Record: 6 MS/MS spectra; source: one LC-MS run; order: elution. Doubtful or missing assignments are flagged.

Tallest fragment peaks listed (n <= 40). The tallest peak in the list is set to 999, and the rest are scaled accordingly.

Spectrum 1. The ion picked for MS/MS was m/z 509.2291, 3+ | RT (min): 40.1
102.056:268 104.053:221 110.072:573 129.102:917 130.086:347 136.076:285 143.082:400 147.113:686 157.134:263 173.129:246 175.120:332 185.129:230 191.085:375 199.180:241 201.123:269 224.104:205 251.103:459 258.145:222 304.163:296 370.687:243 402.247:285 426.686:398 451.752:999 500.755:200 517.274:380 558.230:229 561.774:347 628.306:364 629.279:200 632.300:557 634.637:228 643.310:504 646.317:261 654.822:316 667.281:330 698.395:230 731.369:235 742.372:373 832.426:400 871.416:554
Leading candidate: HEYQAN[Ammonia-loss]GPEDLNR
Assignment confidence: moderate
Assigned peaks:
102.056 268 Imm-E
104.053 221 unknown
110.072 573 Imm-H
129.102 917 unknown
130.086 347 unknown
136.076 285 Imm-Y
143.082 400 unknown
147.113 686 unknown
157.134 263 unknown
173.129 246 unknown
175.120 332 y1
185.129 230 unknown
191.085 375 unknown
199.180 241 unknown
201.123 269 unknown
224.104 205 unknown
251.103 459 unknown
258.145 222 unknown
304.163 296 unknown
370.687 243 unknown
402.247 285 y3
426.686 398 unknown
451.752 999 unknown
500.755 200 unknown
517.274 380 y4
558.230 229 b4
561.774 347 unknown
628.306 364 y5-H2O
629.279 200 unknown
632.300 557 unknown
634.637 228 unknown
643.310 504 unknown
646.317 261 y5
654.822 316 unknown
667.281 330 b12-H2O(2+)
698.395 230 unknown
731.369 235 unknown
742.372 373 unknown
832.426 400 unknown
871.416 554 unknown

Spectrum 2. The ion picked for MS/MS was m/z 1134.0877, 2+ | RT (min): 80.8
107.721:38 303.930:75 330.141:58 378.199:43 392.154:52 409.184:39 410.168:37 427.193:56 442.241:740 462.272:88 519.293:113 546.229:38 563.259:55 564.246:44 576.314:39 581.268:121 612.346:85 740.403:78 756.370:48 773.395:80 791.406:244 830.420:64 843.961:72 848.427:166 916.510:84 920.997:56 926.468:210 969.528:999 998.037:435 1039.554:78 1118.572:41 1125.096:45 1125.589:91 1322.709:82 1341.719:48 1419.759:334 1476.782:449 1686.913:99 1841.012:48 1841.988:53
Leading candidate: GSQGPPGPIGPP[Oxidation]GLIGEQGIP[Oxidation]GPR
Assignment confidence: moderate
Assigned peaks:
107.721 38 unknown
303.930 75 unknown
330.141 58 b4
378.199 43 unknown
392.154 52 unknown
409.184 39 b5-H2O
410.168 37 b5-NH3
427.193 56 b5
442.241 740 y4
462.272 88 internal-PPGPI
519.293 113 internal-PPGPIG
546.229 38 unknown
563.259 55 b7-H2O
564.246 44 b7-NH3
576.314 39 unknown
581.268 121 b7
612.346 85 y6
740.403 78 y7
756.370 48 unknown
773.395 80 b9-H2O
791.406 244 b9
830.420 64 b10-H2O
843.961 72 y17(2+)
848.427 166 b10
916.510 84 unknown
920.997 56 y19(2+)
926.468 210 y9
969.528 999 y20(2+)
998.037 435 y21(2+)
1039.554 78 y10
1118.572 41 unknown
1125.096 45 precursor-H2O(2+)
1125.589 91 precursor-NH3(2+)
1322.709 82 y13
1341.719 48 b15
1419.759 334 y14
1476.782 449 y15
1686.913 99 y17
1841.012 48 unknown
1841.988 53 unknown

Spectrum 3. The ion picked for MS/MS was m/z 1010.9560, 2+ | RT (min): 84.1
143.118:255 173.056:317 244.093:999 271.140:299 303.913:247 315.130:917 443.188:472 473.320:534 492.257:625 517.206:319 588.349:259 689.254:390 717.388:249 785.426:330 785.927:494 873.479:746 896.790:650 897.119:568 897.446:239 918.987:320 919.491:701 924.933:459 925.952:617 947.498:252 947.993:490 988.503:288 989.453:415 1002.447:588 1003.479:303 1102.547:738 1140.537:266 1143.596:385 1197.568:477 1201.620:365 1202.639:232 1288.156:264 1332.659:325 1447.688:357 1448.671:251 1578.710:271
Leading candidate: [Carbamyl]-EAAQMDMVNDGVEDLRGK
Assignment confidence: high
Precursor error: -0.8 ppm; Order not fixed by the main ion series: G11-V12, L15-K18
Assigned peaks:
143.118 255 unknown
173.056 317 b1
244.093 999 b2
271.140 299 internal-AAQ
303.913 247 unknown
315.130 917 b3
443.188 472 b4
473.320 534 y4
492.257 625 unknown
517.206 319 unknown
588.349 259 y5
689.254 390 b6
717.388 249 y6
785.426 330 unknown
785.927 494 unknown
873.479 746 y8
896.790 650 unknown
897.119 568 unknown
897.446 239 unknown
918.987 320 unknown
919.491 701 unknown
924.933 459 y17(2+)
925.952 617 unknown
947.498 252 unknown
947.993 490 unknown
988.503 288 y9
989.453 415 unknown
1002.447 588 precursor-NH3(2+)
1003.479 303 unknown
1102.547 738 y10
1140.537 266 unknown
1143.596 385 unknown
1197.568 477 unknown
1201.620 365 y11
1202.639 232 unknown
1288.156 264 unknown
1332.659 325 y12
1447.688 357 y13
1448.671 251 unknown
1578.710 271 y14

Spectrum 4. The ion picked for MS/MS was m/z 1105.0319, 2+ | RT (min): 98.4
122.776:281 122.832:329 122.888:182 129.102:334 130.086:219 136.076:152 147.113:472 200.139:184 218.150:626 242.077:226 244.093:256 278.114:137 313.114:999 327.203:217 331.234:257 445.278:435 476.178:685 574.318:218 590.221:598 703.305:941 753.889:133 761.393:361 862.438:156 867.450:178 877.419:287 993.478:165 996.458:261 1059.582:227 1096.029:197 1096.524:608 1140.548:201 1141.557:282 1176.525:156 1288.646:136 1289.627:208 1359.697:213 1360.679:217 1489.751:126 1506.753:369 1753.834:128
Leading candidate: SN[Ammonia-loss]GAYNIFANDRESIENLAK
Assignment confidence: moderate
Assigned peaks:
122.776 281 unknown
122.832 329 unknown
122.888 182 unknown
129.102 334 y1-H2O
130.086 219 y1-NH3
136.076 152 Imm-Y
147.113 472 y1
200.139 184 y2-H2O
218.150 626 y2
242.077 226 b3
244.093 256 internal-EN
278.114 137 internal-YN
313.114 999 b4
327.203 217 unknown
331.234 257 y3
445.278 435 y4
476.178 685 b5
574.318 218 y5
590.221 598 b6
703.305 941 b7
753.889 133 y13(2+)
761.393 361 unknown
862.438 156 unknown
867.450 178 y15(2+)
877.419 287 unknown
993.478 165 unknown
996.458 261 b18(2+)
1059.582 227 y9
1096.029 197 precursor-H2O(2+)
1096.524 608 precursor-NH3(2+)
1140.548 201 unknown
1141.557 282 unknown
1176.525 156 unknown
1288.646 136 y11
1289.627 208 unknown
1359.697 213 y12
1360.679 217 unknown
1489.751 126 unknown
1506.753 369 y13
1753.834 128 unknown

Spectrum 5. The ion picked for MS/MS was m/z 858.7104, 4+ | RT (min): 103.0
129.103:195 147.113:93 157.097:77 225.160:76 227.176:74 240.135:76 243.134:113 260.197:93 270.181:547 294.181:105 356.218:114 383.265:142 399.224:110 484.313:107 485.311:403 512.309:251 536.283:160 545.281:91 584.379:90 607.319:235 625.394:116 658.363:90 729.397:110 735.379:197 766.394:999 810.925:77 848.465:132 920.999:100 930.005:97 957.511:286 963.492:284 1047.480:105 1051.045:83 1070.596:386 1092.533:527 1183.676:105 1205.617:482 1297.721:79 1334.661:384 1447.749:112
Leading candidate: IVVHMAHALKPGEFGLASIC[Carbamidomethyl]N[Deamidated]GGGGASALLIEKL
Assignment confidence: low
Assigned peaks:
129.103 195 unknown
147.113 93 unknown
157.097 77 unknown
225.160 76 unknown
227.176 74 unknown
240.135 76 unknown
243.134 113 unknown
260.197 93 y2
270.181 547 unknown
294.181 105 unknown
356.218 114 unknown
383.265 142 unknown
399.224 110 unknown
484.313 107 y4-H2O
485.311 403 unknown
512.309 251 unknown
536.283 160 unknown
545.281 91 unknown
584.379 90 unknown
607.319 235 unknown
625.394 116 unknown
658.363 90 unknown
729.397 110 unknown
735.379 197 unknown
766.394 999 unknown
810.925 77 unknown
848.465 132 unknown
920.999 100 b18-H2O(2+)
930.005 97 b18(2+)
957.511 286 unknown
963.492 284 unknown
1047.480 105 unknown
1051.045 83 unknown
1070.596 386 unknown
1092.533 527 unknown
1183.676 105 unknown
1205.617 482 unknown
1297.721 79 unknown
1334.661 384 unknown
1447.749 112 unknown

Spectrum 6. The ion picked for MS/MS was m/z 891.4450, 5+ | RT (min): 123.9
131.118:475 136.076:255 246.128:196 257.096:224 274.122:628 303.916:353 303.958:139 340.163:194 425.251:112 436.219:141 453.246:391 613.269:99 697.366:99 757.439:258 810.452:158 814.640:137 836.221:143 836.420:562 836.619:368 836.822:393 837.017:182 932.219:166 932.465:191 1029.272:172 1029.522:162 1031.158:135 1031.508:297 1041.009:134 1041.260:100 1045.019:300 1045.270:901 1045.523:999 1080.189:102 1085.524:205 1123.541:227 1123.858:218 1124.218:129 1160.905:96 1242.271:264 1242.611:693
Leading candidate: LC[Carbamidomethyl]PGGQLPFLLYGTEVHTDTNKIEEFLEAM[Oxidation]LC[Carbamidomethyl]PPRYPK picked at isotope +3
Assignment confidence: very low
Alternatives: LC[Carbamidomethyl]PGGQLPFLLYGTEVHTDTN[Deamidated]KIEEFLEAM[Oxidation]LC[Carbamidomethyl]PPRYPK picked at isotope +2 [very low]; LC[Carbamidomethyl]P[Oxidation]GGQLPFLLYGTEVHTDTNKIEEFLEAMLC[Carbamidomethyl]PPRYPK picked at isotope +3 [very low]
Assigned peaks (top candidate):
131.118 475 unknown
136.076 255 Imm-Y
246.128 196 a2
257.096 224 unknown
274.122 628 b2
303.916 353 unknown
303.958 139 unknown
340.163 194 internal-PGGQ
425.251 112 unknown
436.219 141 unknown
453.246 391 internal-PGGQL
613.269 99 b6
697.366 99 unknown
757.439 258 y6
810.452 158 unknown
814.640 137 unknown
836.221 143 y36(5+)
836.420 562 y36(5+)+i
836.619 368 y36(5+)+2i
836.822 393 y36(5+)+3i
837.017 182 unknown
932.219 166 unknown
932.465 191 unknown
1029.272 172 unknown
1029.522 162 unknown
1031.158 135 y26(3+)
1031.508 297 unknown
1041.009 134 b19-H2O(2+)
1041.260 100 unknown
1045.019 300 unknown
1045.270 901 unknown
1045.523 999 unknown
1080.189 102 unknown
1085.524 205 y27(3+)
1123.541 227 unknown
1123.858 218 unknown
1124.218 129 unknown
1160.905 96 y29(3+)
1242.271 264 y31(3+)
1242.611 693 y31(3+)+i

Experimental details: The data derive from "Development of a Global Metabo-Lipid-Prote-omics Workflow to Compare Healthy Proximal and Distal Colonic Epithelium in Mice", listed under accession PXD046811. The sample under study is from Mus musculus. MTBE/MeOH/NH4Cl extraction; protein pellet lysed in urea, reduced, alkylated, trypsin digested, C18 desalted; nanoLC Q Exactive HF-X, DDA, positive mode. Sample details: genotype: wild type; health: healthy. The digestion used trypsin. Fragmentation: HCD; instrument: Q Exactive HF-X.